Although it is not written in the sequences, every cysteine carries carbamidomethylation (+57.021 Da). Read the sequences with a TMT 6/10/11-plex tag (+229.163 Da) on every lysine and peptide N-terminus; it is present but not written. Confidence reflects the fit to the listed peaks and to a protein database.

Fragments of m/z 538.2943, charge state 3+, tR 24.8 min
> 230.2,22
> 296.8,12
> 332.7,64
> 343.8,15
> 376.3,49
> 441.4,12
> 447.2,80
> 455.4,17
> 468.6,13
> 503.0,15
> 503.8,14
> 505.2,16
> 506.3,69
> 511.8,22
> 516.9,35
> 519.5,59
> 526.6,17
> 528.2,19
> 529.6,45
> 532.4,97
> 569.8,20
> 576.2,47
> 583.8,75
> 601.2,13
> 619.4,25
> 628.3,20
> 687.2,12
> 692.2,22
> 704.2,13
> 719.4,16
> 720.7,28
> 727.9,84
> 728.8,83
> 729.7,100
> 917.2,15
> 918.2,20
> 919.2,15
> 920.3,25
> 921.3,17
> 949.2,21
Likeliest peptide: YRDSSAQEAK (almost certain, 99%)
Modified residues: only the fixed ones
Molecular formula: C63[13C]8H115N17[15N]2O23
Theoretical neutral mass: 1611.8622 Da
Precursor mass error: -0.7 ppm
Backbone bonds with an ion: 5 of 9
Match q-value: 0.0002
Neutral mass: 1611.861 Da
Order not fixed by the main ion series: Y1-D3, S4-A6
Fragment assignments: b3^2 = 332.7, y1 = 376.3, y2 = 447.2, b6^2 = 455.4, b7^2 = 519.5, precursor-H2O^3 = 532.4, y3 = 576.2, b8^2 = 583.8, b9^2 = 619.4, y4 = 704.2, y7 = 949.2

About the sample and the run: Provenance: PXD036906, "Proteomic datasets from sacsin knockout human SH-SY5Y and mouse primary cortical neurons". Sampled organism(s): Mus musculus. Digestion protease: trypsin. The fragmentation method was CID. The fragment scans are low resolution (about ±0.5 m/z).